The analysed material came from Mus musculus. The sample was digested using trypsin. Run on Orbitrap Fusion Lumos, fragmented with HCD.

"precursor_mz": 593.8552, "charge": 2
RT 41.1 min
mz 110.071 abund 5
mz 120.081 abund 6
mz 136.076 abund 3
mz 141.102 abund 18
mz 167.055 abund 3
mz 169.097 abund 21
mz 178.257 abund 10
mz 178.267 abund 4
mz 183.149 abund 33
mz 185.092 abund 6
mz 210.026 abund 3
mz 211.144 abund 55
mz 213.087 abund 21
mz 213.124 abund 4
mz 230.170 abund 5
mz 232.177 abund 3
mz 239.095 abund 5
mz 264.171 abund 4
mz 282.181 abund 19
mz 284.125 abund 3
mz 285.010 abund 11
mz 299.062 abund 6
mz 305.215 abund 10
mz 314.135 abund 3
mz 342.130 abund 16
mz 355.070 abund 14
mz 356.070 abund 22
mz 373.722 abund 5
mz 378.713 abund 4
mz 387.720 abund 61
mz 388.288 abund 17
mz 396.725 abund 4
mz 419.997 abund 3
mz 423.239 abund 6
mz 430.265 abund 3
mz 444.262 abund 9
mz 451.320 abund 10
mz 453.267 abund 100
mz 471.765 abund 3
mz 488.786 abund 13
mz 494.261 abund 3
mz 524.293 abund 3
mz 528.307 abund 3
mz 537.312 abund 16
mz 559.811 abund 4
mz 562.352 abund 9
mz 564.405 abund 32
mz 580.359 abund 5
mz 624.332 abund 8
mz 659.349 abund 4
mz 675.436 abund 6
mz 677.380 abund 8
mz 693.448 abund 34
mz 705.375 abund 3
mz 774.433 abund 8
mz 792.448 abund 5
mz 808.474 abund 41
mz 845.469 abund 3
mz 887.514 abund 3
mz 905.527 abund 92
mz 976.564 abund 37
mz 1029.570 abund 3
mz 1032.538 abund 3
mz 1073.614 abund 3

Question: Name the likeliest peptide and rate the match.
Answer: LPAPDEK[TMTpro]I (prob. 99%)

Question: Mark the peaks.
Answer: internal-PA-CO (141.102), internal-PA (169.097), a2 (183.149), internal-PD-CO (185.092), b2 (211.144), internal-PD (213.087), b3-H2O (264.171), b3 (282.181), internal-APD (284.125), whole tag (305.215), internal-PDE (342.130), y5-H2O++ (444.262), y5++ (453.267), y6++ (488.786), b5 (494.261), b7++ (528.307), y7++ (537.312), internal-EK[TMTpro] (562.352), y2 (564.405), y3-H2O (675.436), internal-DEK[TMTpro] (677.380), y3 (693.448), internal-PDEK[TMTpro] (774.433), y4 (808.474), y5-H2O (887.514), y5 (905.527), y6 (976.564), y7 (1073.614)

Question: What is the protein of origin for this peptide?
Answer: Glycogen phosphorylase, muscle form (Pygm, Q9WUB3), residues 835 to 842; the same sequence is also encoded elsewhere (other genes: 1).